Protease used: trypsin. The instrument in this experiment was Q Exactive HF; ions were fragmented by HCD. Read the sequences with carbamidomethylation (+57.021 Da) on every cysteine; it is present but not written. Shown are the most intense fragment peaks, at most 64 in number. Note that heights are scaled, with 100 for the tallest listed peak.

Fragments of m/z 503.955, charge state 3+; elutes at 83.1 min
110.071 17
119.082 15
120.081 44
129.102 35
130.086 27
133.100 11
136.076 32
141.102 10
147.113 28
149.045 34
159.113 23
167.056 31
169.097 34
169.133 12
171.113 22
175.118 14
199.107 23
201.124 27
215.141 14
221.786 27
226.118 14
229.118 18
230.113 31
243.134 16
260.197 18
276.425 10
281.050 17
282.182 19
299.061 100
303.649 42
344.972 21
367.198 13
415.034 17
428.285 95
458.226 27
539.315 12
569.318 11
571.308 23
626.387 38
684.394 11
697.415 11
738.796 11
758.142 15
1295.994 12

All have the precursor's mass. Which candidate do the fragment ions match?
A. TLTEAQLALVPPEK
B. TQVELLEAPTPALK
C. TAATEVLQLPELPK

B

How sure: 99%
Annotated peaks: 129.102 = y1-H2O+, 130.086 = y1-NH3+, 147.113 = y1+, 230.113 = b2+, 260.197 = y2+, 282.182 = PAL internal, 367.198 = APTP internal, 428.285 = y4+, 458.226 = b4+, 571.308 = b5+, 626.387 = y6+, 684.394 = b6+, 697.415 = y7+